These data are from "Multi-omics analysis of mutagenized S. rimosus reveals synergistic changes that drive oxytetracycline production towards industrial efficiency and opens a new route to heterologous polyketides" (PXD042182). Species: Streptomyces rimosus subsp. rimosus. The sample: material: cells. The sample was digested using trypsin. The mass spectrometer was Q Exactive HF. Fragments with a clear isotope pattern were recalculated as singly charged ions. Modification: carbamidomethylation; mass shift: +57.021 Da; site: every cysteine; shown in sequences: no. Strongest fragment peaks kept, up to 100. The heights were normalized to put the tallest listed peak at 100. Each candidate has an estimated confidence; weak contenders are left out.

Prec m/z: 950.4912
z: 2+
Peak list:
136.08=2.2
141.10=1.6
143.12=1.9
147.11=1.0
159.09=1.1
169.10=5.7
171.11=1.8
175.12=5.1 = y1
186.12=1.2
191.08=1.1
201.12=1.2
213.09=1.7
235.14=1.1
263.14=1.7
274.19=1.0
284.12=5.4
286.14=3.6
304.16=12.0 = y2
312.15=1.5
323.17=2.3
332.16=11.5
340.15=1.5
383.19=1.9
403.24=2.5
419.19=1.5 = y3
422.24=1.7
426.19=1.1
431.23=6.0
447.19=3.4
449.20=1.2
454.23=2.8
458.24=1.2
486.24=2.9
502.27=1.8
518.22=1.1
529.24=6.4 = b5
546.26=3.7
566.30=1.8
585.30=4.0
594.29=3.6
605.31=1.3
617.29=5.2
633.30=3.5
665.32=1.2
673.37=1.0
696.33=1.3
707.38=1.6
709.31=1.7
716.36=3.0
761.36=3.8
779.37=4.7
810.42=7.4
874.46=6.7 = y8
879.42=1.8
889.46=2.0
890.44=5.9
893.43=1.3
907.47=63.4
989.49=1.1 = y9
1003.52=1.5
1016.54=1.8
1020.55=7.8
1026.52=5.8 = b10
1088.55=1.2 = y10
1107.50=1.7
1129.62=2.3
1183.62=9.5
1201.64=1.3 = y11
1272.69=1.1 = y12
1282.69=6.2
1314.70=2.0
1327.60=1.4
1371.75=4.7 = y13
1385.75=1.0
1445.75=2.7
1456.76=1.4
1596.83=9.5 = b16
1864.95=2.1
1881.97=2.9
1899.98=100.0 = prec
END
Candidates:
1. ARGEDVALVDALLSADER 0.98
Modified residues: none | Formula: C79H134N24O30 | Theoretical neutral mass: 1898.9698 Da | Mass error: -1.0 ppm | Cleavages seen: 9 of 17 | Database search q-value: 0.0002 | Order taken from the database: A1-D5, A11-A15
Probable co-eluting peptide: AVDPAYVYLPPQYFQK, charge 2, m/z 949.99; its peaks: y1 (147.11); b2 (171.11); b3 (286.14); b4 (383.19); y3 (422.24); b5 (454.23); y4 (585.30); b6 (617.29); b7 (716.36); y6 (810.42); b8 (879.42); y7 (907.47); y8 (1020.55); y9 (1183.62); y10 (1282.69); y11 (1445.75)